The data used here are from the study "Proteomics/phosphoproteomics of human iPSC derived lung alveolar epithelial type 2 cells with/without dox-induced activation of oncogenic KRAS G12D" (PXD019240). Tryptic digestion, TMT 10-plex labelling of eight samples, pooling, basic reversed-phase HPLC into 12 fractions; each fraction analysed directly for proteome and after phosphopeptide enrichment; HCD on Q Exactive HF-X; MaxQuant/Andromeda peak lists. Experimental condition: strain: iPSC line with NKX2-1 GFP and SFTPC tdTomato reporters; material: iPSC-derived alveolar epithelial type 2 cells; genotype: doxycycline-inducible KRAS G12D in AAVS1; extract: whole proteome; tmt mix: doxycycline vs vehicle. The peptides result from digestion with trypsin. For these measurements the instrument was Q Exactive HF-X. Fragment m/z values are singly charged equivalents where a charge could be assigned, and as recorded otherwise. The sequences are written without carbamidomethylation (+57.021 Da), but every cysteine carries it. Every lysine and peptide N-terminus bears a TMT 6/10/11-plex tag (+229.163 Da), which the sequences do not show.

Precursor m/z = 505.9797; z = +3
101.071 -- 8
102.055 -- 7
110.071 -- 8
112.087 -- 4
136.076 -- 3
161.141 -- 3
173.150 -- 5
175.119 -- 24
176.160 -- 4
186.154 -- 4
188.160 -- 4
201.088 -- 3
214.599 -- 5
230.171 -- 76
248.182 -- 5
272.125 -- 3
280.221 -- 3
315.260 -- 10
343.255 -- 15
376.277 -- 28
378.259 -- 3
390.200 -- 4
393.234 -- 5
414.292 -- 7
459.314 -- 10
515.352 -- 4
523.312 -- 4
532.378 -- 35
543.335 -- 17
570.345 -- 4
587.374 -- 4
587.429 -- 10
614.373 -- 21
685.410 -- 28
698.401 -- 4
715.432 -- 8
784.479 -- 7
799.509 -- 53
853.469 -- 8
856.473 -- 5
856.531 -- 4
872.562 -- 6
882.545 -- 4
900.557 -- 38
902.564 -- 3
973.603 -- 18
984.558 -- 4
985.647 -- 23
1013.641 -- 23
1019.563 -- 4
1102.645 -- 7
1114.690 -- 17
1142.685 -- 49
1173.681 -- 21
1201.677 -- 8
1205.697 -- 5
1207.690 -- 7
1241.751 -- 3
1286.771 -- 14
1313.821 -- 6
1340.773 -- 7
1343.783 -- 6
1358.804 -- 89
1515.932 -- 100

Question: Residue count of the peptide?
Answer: Residue count: 10.

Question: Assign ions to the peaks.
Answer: 102.055 imm(E) | 112.087 imm(R-NH3) | 175.119 y1 | 230.171 intact tag | 272.125 int(AEA) | 315.260 a1 | 343.255 b1 | 414.292 b2 | 515.352 y2-NH3 | 532.378 y2 | 543.335 b3 | 614.373 b4 | 685.410 b5 | 715.432 y4-NH3 | 784.479 b6 | 902.564 y6 | 973.603 y7 | 984.558 b8 | 1102.645 y8 | 1173.681 y9 | 1515.932 precursor

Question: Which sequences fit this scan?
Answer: LAEAAVAEKR (confident)

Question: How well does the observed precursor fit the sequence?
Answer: The mass error is -0.9 ppm, as the calculated m/z is 505.9802.

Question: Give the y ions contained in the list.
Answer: y1, y2, y6, y7, y8 and y9.